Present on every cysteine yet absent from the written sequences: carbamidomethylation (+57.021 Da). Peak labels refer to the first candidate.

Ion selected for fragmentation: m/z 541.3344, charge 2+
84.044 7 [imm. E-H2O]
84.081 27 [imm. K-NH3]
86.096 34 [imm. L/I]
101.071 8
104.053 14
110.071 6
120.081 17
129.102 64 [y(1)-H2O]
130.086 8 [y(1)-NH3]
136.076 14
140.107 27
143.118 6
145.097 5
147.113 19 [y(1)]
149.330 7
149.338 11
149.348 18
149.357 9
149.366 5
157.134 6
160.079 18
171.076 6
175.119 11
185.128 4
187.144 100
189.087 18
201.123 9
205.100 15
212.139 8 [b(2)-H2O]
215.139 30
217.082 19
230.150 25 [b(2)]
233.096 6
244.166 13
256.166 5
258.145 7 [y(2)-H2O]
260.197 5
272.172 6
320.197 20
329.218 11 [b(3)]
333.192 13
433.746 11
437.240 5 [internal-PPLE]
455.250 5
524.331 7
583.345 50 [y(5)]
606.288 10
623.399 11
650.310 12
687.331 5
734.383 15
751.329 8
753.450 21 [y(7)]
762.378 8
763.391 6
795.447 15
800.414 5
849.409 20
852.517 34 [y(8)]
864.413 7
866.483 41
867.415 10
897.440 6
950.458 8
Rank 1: TKVGLPPLEK - highly likely
Elemental formula: C50H88N12O14 | Error: -0.0 ppm | Matched intensity: 33% | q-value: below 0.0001 | Organism: Homo sapiens | Precursor neutral mass: 1080.654 Da | Order not shown by the fragments: T1-K2, G4-L5, P6-E9
Apparently also in the isolation window: TLAGDVHIVR, charge 2, m/z 540.81; its peaks: 175.119 -> y(1); 215.139 -> b(2); 524.331 -> y(4); 623.399 -> y(5); 795.447 -> y(7); 866.483 -> y(8)

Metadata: Organisms in this study: Escherichia coli and Homo sapiens. Recorded for this sample: strain: A549; material: cells; treatment: no fixation; dose: 1 mM labeling reagent; time: 30 min labeling; medium: Ham's F-12K with 10% FBS. The digest was prepared with trypsin. The measurements used Orbitrap Eclipse as the mass spectrometer and HCD for fragmentation.